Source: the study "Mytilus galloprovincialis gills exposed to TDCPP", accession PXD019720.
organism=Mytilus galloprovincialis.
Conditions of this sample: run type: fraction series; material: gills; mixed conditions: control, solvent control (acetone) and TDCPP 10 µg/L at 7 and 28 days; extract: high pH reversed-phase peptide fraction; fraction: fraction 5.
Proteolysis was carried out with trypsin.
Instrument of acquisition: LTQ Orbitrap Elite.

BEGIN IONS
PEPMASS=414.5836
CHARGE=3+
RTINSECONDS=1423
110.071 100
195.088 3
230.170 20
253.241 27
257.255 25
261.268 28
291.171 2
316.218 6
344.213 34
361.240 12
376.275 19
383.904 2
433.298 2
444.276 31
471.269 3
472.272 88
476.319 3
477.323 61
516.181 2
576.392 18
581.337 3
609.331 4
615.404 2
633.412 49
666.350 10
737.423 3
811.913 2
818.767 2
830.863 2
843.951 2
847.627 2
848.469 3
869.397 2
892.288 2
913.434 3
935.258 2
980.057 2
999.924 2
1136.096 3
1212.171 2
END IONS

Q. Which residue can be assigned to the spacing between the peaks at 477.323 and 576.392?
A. Delta = 99.069; match: valine (V) (residue mass 99.068).

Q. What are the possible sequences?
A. [TMT6plex]-NQHGVTK[TMT6plex] [secure]

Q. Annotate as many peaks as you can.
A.
376.275  y1 +K[TMT6plex]
477.323  y2 +T
576.392  y3 +V
633.412  y4 +G
344.213  b1 +[TMT6plex]-N
472.272  b2 +Q
609.331  b3 +H
666.350  b4 +G
615.404  y4-H2O
316.218  a1
444.276  a2
581.337  a3
195.088  int HG
110.071  Imm-H
230.170  whole tag